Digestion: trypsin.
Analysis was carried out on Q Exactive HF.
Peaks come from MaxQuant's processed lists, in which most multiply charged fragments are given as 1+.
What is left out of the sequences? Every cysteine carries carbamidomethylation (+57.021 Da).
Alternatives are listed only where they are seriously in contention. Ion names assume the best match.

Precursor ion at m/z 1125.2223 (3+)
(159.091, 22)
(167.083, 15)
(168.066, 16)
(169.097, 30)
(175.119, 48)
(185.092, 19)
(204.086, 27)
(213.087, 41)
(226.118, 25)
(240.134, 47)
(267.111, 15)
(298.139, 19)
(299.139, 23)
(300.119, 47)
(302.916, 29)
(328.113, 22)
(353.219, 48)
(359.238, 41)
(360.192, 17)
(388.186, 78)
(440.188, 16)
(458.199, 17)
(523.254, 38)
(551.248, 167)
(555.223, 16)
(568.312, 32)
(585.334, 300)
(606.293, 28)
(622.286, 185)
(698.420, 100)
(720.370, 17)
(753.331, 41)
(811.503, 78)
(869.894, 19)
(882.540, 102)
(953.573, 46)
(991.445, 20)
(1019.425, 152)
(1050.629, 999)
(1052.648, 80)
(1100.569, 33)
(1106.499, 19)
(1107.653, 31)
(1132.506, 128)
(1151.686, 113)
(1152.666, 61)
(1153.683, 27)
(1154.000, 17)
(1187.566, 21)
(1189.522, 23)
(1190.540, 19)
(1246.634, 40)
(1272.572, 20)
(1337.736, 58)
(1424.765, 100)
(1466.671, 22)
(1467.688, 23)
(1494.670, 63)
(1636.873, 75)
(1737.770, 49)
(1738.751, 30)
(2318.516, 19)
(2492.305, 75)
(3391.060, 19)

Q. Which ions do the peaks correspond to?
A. 175.12 y1 | 359.24 y3 | 585.33 y5 | 698.42 y6 | 811.50 y7 | 882.54 y8 | 953.57 y9 | 1050.63 y10 | 1151.69 y11 | 1337.74 y12 | 1424.77 y13 | 1636.87 y15 | 2492.31 y23 | 1246.63 y23(2+) | 388.19 b3 | 551.25 b4 | 622.29 b5 | 753.33 b6 | 1019.43 b8 | 1132.51 b9 | 1189.52 b10 | 1494.67 b13 | 1737.77 b15 | 568.31 y5-NH3 | 1272.57 b11-H2O | 1154.00 b20-NH3(2+) | 360.19 a3 | 523.25 a4 | 1466.67 a13 | 169.10 internal PA | 185.09 internal DP-CO | 213.09 internal DP | 240.13 internal PAA | 267.11 internal EH | 298.14 internal PEA | 300.12 internal PDS | 328.11 internal DPD | 353.22 internal PAAL | 159.09 imm W

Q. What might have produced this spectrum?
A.
1. (pyro)-QLYYAMEHLGTGFKDPDSWTPAALIPEALR	0.99

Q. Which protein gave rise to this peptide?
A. procollagen-proline 3-dioxygenase (P3h3, A0A8C2LBU3), residues 387 to 416; the same sequence is also encoded elsewhere (other genes: 1).